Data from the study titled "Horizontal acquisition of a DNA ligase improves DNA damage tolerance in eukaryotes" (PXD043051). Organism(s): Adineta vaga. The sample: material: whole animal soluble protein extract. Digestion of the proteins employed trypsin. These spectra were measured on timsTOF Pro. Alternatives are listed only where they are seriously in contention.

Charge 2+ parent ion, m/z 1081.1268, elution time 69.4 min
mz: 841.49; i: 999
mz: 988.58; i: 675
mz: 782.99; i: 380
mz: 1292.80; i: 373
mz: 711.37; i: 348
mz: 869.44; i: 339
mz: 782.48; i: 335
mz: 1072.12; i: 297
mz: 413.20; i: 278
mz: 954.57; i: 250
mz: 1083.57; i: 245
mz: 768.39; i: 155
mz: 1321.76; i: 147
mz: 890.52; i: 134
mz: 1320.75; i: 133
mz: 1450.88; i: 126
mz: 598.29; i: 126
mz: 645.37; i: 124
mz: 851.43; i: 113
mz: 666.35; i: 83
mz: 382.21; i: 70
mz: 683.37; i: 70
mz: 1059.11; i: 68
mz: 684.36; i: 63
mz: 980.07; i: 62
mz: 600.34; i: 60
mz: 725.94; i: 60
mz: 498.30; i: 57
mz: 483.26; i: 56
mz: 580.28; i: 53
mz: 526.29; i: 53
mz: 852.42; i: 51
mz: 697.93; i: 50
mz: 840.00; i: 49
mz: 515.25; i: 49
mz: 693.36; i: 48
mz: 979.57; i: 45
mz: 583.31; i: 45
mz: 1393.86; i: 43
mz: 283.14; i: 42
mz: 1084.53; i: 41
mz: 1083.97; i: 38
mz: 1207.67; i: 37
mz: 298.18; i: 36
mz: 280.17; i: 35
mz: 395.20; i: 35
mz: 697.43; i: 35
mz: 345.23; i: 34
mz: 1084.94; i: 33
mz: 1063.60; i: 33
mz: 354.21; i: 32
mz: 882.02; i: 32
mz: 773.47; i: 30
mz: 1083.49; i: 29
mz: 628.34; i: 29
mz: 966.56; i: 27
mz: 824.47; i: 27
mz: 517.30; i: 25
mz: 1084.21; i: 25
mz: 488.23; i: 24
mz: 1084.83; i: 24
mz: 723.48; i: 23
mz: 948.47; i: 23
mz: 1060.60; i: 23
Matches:
* GQPVTDIGTPIKIPVGAATLGR (0.99)
Modifications: none | Mass error: +5.7 ppm | Matched intensity: 86% | Measured neutral mass: 2160.239 Da
Marked peaks: 841.49 y9; 988.58 y20++; 782.99 y16++ isotope; 1292.80 y13; 711.37 b7; 869.44 b9; 782.48 y16++; 1072.12 prec-H2O++; 413.20 internal PVTD; 954.57 y10; 768.39 b8; 1321.76 b13 isotope; 890.52 y18++; 1320.75 b13; 1450.88 y15; 598.29 b6; 645.37 y7; 851.43 b9-H2O; 382.21 b4; 683.37 a7; 980.07 y20-NH3++; 725.94 y15++; 483.26 b5; 580.28 b6-H2O; 526.29 internal PVTDI; 852.42 b9-NH3; 697.93 y14++ isotope; 840.00 y17++; 693.36 b7-H2O; 979.57 y20-H2O++; 1393.86 y14; 283.14 b3; 1207.67 b12; 298.18 internal PVT; 280.17 internal PVT-H2O; 697.43 y14++; 345.23 y3; 354.21 a4; 882.02 y18-NH3++; 773.47 y16-H2O++; 628.34 y7-NH3; 824.47 y9-NH3; 517.30 y5; 948.47 b10-H2O